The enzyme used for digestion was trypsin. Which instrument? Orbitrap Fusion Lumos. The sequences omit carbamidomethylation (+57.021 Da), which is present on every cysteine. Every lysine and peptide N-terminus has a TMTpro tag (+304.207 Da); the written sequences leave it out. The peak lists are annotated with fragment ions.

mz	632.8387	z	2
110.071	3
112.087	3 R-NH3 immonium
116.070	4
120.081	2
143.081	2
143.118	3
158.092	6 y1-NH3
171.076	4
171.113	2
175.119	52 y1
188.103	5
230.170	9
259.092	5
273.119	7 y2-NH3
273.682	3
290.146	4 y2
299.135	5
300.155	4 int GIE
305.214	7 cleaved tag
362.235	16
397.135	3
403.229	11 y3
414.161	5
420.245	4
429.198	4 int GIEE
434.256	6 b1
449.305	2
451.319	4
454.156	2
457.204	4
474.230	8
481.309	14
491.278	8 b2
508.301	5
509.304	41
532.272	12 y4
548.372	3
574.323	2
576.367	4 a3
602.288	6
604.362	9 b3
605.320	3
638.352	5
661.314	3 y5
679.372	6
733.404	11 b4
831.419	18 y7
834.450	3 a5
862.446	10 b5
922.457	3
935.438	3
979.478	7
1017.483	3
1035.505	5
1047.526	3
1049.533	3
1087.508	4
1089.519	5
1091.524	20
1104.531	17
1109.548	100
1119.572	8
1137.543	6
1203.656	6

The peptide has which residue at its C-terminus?
Arginine, symbol R.

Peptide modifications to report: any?
No, nothing to report.

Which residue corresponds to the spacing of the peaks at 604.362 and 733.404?
With a residue mass of 129.043, glutamate (E) matches the gap of 129.042.

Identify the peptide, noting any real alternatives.
EGIEEIDR
P(correct): 99%

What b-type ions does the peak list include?
b1, b2, b3, b4 and b5.

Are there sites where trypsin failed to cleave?
Zero.